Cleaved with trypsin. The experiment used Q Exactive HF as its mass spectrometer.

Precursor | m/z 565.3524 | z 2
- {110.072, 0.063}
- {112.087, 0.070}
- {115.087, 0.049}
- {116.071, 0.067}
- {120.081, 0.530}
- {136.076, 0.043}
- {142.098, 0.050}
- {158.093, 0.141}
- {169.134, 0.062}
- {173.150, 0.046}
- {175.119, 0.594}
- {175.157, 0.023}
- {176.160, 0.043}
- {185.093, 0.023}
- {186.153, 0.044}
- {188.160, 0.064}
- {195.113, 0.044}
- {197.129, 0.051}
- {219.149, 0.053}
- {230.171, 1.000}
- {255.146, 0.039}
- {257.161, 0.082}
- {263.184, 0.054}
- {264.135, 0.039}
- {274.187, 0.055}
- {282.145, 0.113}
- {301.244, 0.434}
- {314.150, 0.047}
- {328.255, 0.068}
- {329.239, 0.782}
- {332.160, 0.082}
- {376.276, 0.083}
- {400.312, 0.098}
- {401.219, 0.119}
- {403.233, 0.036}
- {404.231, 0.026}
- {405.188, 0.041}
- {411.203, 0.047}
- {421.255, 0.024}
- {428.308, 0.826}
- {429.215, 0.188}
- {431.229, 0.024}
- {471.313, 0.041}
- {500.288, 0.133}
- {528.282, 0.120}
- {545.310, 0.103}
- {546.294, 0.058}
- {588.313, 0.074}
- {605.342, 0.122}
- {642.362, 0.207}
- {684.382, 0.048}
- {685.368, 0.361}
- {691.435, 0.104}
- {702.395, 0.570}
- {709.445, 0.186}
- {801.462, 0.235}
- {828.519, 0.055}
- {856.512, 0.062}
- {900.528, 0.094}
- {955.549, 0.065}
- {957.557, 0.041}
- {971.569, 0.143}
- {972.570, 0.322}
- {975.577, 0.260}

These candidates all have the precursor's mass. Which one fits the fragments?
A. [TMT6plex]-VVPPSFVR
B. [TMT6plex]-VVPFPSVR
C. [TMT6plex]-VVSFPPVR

[TMT6plex]-VVPPSFVR, choice A.

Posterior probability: 99%
Marked peaks: 112.087 [Imm-R-NH3] | 120.081 [Imm-F] | 158.093 [y1-NH3] | 169.134 [internal-VP-CO] | 175.119 [y1] | 185.093 [internal-PS] | 195.113 [internal-PP] | 197.129 [internal-VP] | 230.171 [whole tag] | 257.161 [y2-NH3] | 264.135 [internal-PPS-H2O] | 274.187 [y2] | 282.145 [internal-PPS] | 301.244 [a1] | 314.150 [internal-PSF-H2O] | 329.239 [b1] | 332.160 [internal-PSF] | 400.312 [a2] | 404.231 [y3-NH3] | 421.255 [y3] | 428.308 [b2] | 429.215 [internal-PPSF] | 431.229 [internal-PSFV] | 528.282 [internal-PPSFV] | 588.313 [y5-NH3] | 605.342 [y5] | 684.382 [y6-H2O] | 685.368 [y6-NH3] | 691.435 [b5-H2O] | 702.395 [y6] | 709.445 [b5] | 801.462 [y7] | 828.519 [a6] | 856.512 [b6]